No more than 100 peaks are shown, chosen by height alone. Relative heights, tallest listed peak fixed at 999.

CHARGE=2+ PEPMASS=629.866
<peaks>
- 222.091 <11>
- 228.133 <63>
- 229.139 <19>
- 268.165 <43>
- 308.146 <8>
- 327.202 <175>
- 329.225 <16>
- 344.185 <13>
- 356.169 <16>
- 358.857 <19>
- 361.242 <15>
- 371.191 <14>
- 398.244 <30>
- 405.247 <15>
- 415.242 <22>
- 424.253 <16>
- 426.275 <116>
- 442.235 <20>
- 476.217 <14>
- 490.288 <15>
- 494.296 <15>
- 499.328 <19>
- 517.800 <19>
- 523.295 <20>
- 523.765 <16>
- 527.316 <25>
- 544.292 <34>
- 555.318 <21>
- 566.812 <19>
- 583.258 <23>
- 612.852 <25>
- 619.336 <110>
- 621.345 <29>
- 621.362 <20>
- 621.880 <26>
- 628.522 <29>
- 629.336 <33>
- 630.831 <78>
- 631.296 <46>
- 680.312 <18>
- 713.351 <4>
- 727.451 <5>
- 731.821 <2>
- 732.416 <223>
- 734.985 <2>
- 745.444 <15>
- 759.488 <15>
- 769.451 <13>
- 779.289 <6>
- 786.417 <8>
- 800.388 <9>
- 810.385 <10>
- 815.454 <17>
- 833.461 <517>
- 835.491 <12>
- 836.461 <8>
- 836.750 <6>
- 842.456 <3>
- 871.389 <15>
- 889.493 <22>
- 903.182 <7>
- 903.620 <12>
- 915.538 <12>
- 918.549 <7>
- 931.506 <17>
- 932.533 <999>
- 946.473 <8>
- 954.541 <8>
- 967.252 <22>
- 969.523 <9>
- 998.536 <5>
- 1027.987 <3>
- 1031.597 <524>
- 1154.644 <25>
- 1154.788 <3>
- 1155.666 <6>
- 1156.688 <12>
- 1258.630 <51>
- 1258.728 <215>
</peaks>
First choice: NLVVTIEEK[hydroxyisobutyryl]K
Match probability: 80%
Other possibilities: NLVVTIEEKK[hydroxyisobutyryl] (10%)
Taxon: Mus musculus
Fragment matches (best match):
932.533,y_7
1031.597,y_8
833.461,y_6
732.416,y_5
1258.728,precursor
327.202,b_3
426.275,b_4
619.336,y_4
228.133,b_2
621.345,precursor-NH3^2
527.316,b_5
229.139,b_2 M+1
499.328,a_5
815.454,y_6-H2O
490.288,y_3
361.242,y_2
769.451,b_7

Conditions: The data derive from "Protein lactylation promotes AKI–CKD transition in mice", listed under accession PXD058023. Taxonomy: Mus musculus. Sample details: material: kidney. The digesting enzyme was trypsin. Data were collected on timsTOF Pro. Multiply charged fragments may be listed at their singly charged m/z, since the data were charge-deconvoluted.